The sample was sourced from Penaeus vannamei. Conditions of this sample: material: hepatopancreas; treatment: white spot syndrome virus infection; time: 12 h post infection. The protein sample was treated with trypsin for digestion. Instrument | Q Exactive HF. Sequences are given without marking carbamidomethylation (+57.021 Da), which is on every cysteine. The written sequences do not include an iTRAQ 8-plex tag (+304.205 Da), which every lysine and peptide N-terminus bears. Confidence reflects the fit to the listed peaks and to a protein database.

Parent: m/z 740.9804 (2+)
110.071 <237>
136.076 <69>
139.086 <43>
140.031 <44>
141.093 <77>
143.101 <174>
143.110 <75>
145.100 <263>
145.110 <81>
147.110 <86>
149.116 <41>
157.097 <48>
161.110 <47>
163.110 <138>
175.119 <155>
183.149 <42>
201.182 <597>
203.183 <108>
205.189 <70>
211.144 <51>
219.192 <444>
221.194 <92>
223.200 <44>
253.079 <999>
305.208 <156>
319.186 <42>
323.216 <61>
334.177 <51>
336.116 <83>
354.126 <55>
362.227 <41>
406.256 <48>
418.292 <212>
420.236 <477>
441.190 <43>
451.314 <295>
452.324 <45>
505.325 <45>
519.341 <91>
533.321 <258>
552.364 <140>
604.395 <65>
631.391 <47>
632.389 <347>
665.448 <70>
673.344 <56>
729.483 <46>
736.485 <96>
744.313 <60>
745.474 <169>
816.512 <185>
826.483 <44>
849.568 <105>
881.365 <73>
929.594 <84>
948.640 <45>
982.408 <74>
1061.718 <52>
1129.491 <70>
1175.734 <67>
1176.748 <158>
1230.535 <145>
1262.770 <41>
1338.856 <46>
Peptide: DLVIAITK
How sure: very high
Calculated mass: 1479.9486 Da | Precursor mass error: -1.6 ppm | Intensity explained: 29% | Bond coverage: 7 of 7 | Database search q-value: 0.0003 | Protein's organism: Penaeus vannamei | Order not shown by the fragments: none
Explained peaks: {"451.314": "y1", "552.364": "y2", "665.448": "y3", "736.485": "y4", "849.568": "y5", "948.640": "y6", "1061.718": "y7", "420.236": "b1", "533.321": "b2", "632.389": "b3", "745.474": "b4", "816.512": "b5", "929.594": "b6", "505.325": "a2", "604.395": "a3"}